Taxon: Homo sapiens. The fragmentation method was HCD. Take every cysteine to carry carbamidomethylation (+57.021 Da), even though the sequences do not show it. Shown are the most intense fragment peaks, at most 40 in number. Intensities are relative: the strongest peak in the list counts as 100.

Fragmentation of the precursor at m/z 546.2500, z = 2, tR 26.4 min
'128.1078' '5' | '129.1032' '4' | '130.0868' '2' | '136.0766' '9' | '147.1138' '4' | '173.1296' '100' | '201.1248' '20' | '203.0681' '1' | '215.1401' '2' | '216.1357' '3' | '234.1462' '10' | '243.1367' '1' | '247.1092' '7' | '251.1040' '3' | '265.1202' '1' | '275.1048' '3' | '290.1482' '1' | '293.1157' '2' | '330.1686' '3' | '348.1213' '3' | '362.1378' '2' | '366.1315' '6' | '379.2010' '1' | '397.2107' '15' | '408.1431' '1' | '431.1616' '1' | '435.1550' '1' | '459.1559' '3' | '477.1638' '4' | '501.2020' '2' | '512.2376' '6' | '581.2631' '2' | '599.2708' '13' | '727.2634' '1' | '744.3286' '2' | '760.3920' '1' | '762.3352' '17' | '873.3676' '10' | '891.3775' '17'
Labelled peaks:
- 147.1138: y1
- 234.1462: y2
- 397.2107: y3
- 512.2376: y4
- 599.2708: y5
- 762.3352: y6
- 891.3775: y7
- 201.1248: b2
- 330.1686: b3
- 129.1032: y1-H2O
- 130.0868: y1-NH3
- 216.1357: y2-H2O
- 379.2010: y3-H2O
- 581.2631: y5-H2O
- 744.3286: y6-H2O
- 873.3676: y7-H2O
- 173.1296: a2
- 203.0681: SD internal
- 215.1401: LE-CO internal
- 243.1367: LE internal
- 251.1040: YS internal
- 265.1202: EY-CO internal
- 275.1048: EY-H2O internal
- 293.1157: EY internal
- 348.1213: YSD-H2O internal
- 366.1315: YSD internal
- 136.0766: imm(Y)
Candidate sequences: {"SLEYSDYSK": 0.99}
Modified residues: none; Calculated monoisotopic mass: 1090.4819 Da; Bond coverage: 7 of 8; Source protein: Translation initiation factor eIF2B subunit alpha (EIF2B1, Q14232); Organism: Homo sapiens